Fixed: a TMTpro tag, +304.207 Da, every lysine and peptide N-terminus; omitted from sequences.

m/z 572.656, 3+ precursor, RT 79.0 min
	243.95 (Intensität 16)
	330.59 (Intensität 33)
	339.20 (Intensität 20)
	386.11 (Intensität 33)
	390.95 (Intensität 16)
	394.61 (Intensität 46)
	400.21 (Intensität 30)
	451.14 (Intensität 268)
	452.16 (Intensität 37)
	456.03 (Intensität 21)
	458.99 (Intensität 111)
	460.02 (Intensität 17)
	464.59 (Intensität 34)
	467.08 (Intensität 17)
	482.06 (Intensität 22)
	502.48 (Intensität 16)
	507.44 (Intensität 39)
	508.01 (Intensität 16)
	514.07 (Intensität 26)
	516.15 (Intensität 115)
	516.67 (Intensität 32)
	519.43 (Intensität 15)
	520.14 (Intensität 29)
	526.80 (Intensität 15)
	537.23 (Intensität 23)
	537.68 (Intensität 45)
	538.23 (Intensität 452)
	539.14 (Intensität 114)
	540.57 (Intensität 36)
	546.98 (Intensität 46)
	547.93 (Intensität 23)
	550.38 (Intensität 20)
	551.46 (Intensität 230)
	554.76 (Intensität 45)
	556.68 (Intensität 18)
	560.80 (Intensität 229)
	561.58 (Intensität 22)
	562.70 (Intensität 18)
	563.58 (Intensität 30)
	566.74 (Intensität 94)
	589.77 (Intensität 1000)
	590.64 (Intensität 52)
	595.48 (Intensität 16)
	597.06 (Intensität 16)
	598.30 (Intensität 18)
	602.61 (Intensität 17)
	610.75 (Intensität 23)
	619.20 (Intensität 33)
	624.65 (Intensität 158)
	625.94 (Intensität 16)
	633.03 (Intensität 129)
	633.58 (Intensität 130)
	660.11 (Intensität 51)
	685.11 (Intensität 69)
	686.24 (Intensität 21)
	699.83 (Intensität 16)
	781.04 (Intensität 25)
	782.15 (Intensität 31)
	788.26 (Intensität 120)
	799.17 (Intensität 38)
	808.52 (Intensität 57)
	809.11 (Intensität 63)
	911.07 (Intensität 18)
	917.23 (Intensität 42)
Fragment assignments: 394.61 b4^2, 400.21 y4^2, 451.14 y1, 452.16 y1 M+1, 458.99 b5^2, 464.59 y5^2, 516.15 b6^2, 538.23 y2, 539.14 y2 M+1, 546.98 b2, 566.74 parent-H2O^3, 589.77 b7^2, 624.65 b8-H2O^2 or b8-NH3^2, 633.03 b8^2, 660.11 b3, 685.11 y3, 686.24 y3 M+1, 788.26 b4, 799.17 y4, 917.23 b5
Candidates, best first:
1. QNLQENFSK	99%
Modifications: only the fixed ones; Theoretical neutral mass: 1714.9499 Da; Bond coverage: 7 of 8; Neutral mass: 1714.946 Da; Residues whose order the peaks leave open: Q1-N2

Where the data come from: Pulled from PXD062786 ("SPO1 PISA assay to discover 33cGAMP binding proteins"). Biological source: Bacillus phage SPO1. Peptides were produced with trypsin as the protease. These are CID spectra acquired on Orbitrap Eclipse. Low-resolution MS/MS; allow 0.5 m/z on fragment masses.